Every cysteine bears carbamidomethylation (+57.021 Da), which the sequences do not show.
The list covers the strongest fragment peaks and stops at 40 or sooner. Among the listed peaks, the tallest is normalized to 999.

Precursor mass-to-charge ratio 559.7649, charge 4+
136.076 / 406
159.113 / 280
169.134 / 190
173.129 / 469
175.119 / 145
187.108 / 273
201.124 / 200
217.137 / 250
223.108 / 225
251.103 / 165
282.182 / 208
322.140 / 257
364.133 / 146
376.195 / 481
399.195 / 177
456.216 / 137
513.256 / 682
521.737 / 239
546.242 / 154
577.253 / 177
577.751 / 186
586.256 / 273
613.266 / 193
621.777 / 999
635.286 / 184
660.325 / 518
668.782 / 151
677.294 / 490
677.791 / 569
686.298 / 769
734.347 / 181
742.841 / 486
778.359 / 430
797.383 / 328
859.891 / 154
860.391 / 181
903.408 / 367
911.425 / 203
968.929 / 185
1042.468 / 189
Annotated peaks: 175.119 (y1) | 376.195 (y3) | 513.256 (y4) | 660.325 (y5) | 797.383 (y6) | 399.195 (y6^2) | 911.425 (y7) | 456.216 (y7^2) | 1042.468 (y8) | 521.737 (y8^2) | 586.256 (y9^2) | 621.777 (y10^2) | 686.298 (y11^2) | 742.841 (y12^2) | 778.359 (y13^2) | 859.891 (y14^2) | 903.408 (y15^2) | 968.929 (y16^2) | 187.108 (b2) | 577.253 (y9-18^2) | 577.751 (y9-17^2) | 613.266 (y10-17^2) | 677.294 (y11-18^2) | 677.791 (y11-17^2) | 282.182 (b3-18) | 159.113 (a2) | 173.129 (internal SI-28) | 201.124 (internal SI) | 223.108 (internal SY-28) | 251.103 (internal SY) | 322.140 (internal SYA) | 136.076 (imm Y) | 860.391 (y14^2 isotope)
Top hit: VSIMSYALQ(+0.98)AEMNHFHSNR
Estimated confidence: 0.99
Modified residues: deamidation on Q9
Molecular formula: C96H146N28O30S2
Theoretical neutral mass: 2235.0201 Da
Precursor error: +4.6 ppm
Explained intensity: 90%
Cleavages seen: 16 of 18
Species: Homo sapiens
Neutral mass: 2235.030 Da

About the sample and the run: The biological source of the sample is Homo sapiens. Digestion was done with trypsin. The fragmentation method was HCD.